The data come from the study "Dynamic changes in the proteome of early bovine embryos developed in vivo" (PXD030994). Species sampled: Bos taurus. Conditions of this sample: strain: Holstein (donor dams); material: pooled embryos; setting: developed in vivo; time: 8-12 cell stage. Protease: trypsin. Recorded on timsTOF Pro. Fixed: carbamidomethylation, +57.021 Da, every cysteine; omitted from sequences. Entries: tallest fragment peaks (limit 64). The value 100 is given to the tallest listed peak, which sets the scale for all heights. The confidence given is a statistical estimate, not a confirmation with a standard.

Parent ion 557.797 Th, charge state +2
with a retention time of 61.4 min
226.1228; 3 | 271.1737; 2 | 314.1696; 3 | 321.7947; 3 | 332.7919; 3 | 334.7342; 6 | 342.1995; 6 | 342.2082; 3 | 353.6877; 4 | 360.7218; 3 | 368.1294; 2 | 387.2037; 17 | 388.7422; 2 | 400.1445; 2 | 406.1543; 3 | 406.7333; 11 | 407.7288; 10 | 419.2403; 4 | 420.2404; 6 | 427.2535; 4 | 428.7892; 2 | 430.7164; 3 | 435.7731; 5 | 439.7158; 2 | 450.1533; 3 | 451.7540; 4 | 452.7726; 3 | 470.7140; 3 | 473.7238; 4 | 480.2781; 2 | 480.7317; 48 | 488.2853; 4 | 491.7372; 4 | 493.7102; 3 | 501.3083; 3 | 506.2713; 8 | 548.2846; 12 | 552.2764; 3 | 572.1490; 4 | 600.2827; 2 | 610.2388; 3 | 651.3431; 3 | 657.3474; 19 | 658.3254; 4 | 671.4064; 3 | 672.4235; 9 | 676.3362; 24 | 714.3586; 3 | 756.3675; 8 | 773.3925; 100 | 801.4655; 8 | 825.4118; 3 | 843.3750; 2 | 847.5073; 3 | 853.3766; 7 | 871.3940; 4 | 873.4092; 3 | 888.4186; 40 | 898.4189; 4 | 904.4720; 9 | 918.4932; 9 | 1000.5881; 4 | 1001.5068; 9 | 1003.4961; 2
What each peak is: y_3 (419.2403); y_4 (548.2846); y_5 (676.3362); y_6 (773.3925); y_6^2+ (387.2037); y_7 (888.4186); y_8 (1001.5068); b_3 (342.1995); y_2-17 (271.1737); y_5-18 (658.3254); y_6-17 (756.3675); y_7-17 (871.3940)
Likeliest peptide: LLDPQEMLR
Chance of being right: 99%
Other candidates: -
Monoisotopic mass: 1113.5852 Da; Matched intensity: 46%; Measured neutral mass: 1113.579 Da